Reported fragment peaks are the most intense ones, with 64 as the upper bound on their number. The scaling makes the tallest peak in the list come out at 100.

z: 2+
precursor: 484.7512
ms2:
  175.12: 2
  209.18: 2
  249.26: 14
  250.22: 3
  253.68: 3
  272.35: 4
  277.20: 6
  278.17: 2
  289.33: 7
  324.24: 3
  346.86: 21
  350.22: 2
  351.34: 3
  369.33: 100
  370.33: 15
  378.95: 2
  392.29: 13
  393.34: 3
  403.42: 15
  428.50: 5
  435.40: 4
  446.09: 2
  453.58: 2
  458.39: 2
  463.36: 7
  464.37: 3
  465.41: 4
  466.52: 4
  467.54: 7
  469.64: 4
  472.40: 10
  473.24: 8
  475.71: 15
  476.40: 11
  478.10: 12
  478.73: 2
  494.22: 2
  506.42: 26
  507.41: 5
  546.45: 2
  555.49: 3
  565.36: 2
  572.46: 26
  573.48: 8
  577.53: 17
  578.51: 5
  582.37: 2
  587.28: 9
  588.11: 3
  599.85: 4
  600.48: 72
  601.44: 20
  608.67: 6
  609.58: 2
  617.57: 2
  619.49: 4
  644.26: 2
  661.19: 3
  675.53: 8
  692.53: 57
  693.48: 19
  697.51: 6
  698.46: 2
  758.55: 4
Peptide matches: {"YLDAHPPR": 0.99}
Mods: none
Formula: C44H65N13O12
Intensity explained: 72%
Cleavages seen: 6 of 7
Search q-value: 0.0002
Neutral mass: 967.488 Da
Marked peaks: 249.26 = a2 | 272.35 = y2 | 277.20 = b2 | 289.33 = y5++ | 346.86 = y6++ | 351.34 = y3-H2O | 369.33 = y3 | 370.33 = y3 iso1 | 392.29 = b3 | 393.34 = b3 iso1 | 403.42 = y7++ | 463.36 = b4 | 475.71 = prec-H2O++ | 506.42 = y4 | 507.41 = y4 iso1 | 577.53 = y5 | 578.51 = y5 iso1 | 582.37 = b5-H2O | 600.48 = b5 | 601.44 = b5 iso1 | 675.53 = y6-NH3 | 692.53 = y6 | 693.48 = y6 iso1 | 697.51 = b6 | 698.46 = b6 iso1

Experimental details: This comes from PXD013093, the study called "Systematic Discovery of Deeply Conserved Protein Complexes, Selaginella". The sample material stems from Selaginella moellendorffii. Experimental condition: run type: fraction series; material: green tissue; extract: native protein extract, size exclusion chromatography; fraction: SEC fraction 23. The digest was prepared with trypsin. Mass spectrometer used: Orbitrap Fusion Lumos. Low-resolution MS/MS; allow 0.5 m/z on fragment masses.